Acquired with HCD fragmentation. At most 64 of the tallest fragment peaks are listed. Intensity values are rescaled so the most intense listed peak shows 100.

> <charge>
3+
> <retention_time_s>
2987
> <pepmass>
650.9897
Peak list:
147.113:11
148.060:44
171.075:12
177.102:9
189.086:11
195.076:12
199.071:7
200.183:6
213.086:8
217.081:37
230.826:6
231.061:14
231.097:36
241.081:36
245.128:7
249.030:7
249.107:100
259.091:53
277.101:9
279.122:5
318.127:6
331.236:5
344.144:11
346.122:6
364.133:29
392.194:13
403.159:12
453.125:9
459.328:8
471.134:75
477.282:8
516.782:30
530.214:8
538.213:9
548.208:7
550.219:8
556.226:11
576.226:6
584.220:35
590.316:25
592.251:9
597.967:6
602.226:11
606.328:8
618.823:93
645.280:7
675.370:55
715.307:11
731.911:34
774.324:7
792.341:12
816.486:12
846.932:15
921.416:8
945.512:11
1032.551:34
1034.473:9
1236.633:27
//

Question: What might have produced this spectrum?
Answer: EEDDLLGFSEEDLKAIK
Certainty: very high, 99%

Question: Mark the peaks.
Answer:
* 147.113 = y1
* 331.236 = y3
* 459.328 = y4
* 816.486 = y7
* 945.512 = y8
* 1032.551 = y9
* 516.782 = y9^2
* 590.316 = y10^2
* 1236.633 = y11
* 618.823 = y11^2
* 675.370 = y12^2
* 731.911 = y13^2
* 846.932 = y15^2
* 259.091 = b2
* 602.226 = b5
* 715.307 = b6
* 241.081 = b2-H2O
* 471.134 = b4-H2O
* 584.220 = b5-H2O
* 231.097 = a2
* 346.122 = a3
* 189.086 = int(SE-CO)
* 199.071 = int(SE-H2O)
* 217.081 = int(SE)
* 231.061 = int(DD)
* 344.144 = int(DDL)